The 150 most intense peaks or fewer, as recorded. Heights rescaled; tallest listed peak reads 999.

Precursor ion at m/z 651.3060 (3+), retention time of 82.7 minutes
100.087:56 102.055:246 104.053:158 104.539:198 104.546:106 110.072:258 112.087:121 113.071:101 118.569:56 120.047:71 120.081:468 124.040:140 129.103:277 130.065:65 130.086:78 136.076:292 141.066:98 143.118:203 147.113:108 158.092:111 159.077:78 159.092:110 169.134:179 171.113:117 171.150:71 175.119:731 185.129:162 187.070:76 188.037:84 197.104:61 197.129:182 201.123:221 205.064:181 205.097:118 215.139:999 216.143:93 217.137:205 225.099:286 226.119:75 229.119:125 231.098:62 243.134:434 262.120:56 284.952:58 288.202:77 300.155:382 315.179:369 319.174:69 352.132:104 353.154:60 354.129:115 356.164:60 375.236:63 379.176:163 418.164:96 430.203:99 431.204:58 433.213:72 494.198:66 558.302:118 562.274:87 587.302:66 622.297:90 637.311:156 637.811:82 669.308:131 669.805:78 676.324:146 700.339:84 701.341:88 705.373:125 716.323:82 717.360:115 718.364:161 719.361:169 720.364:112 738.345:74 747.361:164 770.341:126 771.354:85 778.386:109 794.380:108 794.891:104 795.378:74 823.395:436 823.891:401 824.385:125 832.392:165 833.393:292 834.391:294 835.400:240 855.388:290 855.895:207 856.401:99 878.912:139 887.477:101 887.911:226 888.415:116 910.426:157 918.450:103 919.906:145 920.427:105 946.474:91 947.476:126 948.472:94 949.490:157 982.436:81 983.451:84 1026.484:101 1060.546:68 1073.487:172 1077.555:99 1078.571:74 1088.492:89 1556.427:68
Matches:
1. IEGISDIRDESDKDGM[+15.9949]R (prob. 0.99)
Modifications: oxidation on M16; Formula: C77H130N24O33S; Precursor mass error: +0.5 ppm; Share of listed intensity explained: 38%; Bond coverage: 9 of 16; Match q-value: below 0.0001; Protein's organism: Bordetella bronchiseptica; Measured neutral mass: 1950.896 Da
Marked peaks: 175.119 y1 | 379.176 y3 | 494.198 y4 | 622.297 y5 | 669.308 y11++ | 770.341 y13++ | 855.388 y15++ | 919.906 y16++ | 243.134 b2 | 300.155 b3 | 158.092 y1-NH3 | 315.179 y3-CH4SO | 430.203 y4-CH4SO | 558.302 y5-CH4SO | 637.311 y11-CH4SO++ | 823.395 y15-CH4SO++ | 887.911 y16-CH4SO++ | 215.139 a2 | 102.055 immonium E | 104.053 immonium M | 112.087 immonium R-NH3 | 216.143 a2 iso1 | 431.204 y4-CH4SO iso1 | 637.811 y11-CH4SO++ iso1 | 669.805 y11++ iso1 | 823.891 y15-CH4SO++ iso1 | 855.895 y15++ iso1 | 856.401 y15++ iso2 | 888.415 y16-CH4SO++ iso1

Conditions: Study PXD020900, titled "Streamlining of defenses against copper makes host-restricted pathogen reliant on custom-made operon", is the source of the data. The sample was prepared from Bordetella bronchiseptica. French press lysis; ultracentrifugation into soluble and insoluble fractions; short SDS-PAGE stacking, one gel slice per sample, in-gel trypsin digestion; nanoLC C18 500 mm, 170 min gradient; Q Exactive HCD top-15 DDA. Conditions of this sample: material: cells; medium: Stainer-Scholte medium. Proteolysis: trypsin. Spectrometer: Q Exactive.